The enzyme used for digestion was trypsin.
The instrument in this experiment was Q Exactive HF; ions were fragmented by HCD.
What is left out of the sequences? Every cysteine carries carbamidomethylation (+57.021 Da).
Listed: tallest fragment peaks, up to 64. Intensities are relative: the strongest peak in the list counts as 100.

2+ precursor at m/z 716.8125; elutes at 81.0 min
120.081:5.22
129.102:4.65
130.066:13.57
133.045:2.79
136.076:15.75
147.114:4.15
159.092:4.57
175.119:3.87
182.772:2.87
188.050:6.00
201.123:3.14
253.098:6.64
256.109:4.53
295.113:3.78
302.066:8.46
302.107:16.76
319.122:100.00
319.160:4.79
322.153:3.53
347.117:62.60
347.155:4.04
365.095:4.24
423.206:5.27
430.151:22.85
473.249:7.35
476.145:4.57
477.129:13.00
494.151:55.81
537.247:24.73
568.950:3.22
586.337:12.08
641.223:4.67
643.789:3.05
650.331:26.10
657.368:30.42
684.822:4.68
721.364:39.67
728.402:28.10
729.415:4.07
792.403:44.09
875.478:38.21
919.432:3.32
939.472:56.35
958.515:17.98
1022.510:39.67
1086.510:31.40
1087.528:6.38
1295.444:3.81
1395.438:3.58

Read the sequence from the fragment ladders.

Precursor (2+) at m/z 716.8125: neutral mass 1431.610 Da.

Series: y; read from: C-terminus; start: water plus a proton (19.018):
y1 175.119: +156.101 = R
y2 322.153: +147.034 = M(+15.99)
y3 423.206: +101.053 = T
y4 537.247: +114.041 = N
y5 650.331: +113.084 = L/I
y6 721.364: +71.033 = A
y7 792.403: +71.039 = A
y8 939.472: +147.069 = F
y9 1086.510: +147.038 = M(+15.99)
From the end of the y ladder to the whole peptide (MH+): 346.11 = tentatively C(+57.02) + W, order unknown

b ladder (N-terminus first), start = proton (1.007):
b2 347.117: +346.110 = tentatively C(+57.02) + W, order unknown
b3 494.151: +147.034 = M(+15.99)
b4 641.223: +147.072 = F

Putting the steps together: [gap 346.110]M(ox)FAALNTM(ox)R. This is not a full sequence. Mass does not tell L from I, so L stands for either.

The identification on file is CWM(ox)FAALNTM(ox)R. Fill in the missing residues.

C(cam)W accounts for the 346.110 gap (calc. 346.110).
The whole peptide comes to 1431.610 Da, against 1431.610 measured.

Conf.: almost certain
What each peak is: 120.081 is F immonium; 133.045 is a1; 159.092 is W immonium; 175.119 is y1; 295.113 is int(M(ox)F); 319.122 is a2; 322.153 is y2; 347.117 is b2; 423.206 is y3; 430.151 is b3-CH4SO; 473.249 is y4-CH4SO; 476.145 is b3-H2O; 494.151 is b3; 537.247 is y4; 641.223 is b4; 650.331 is y5; 657.368 is y6-CH4SO; 721.364 is y6; 728.402 is y7-CH4SO; 792.403 is y7; 875.478 is y8-CH4SO; 939.472 is y8; 1022.510 is y9-CH4SO; 1086.510 is y9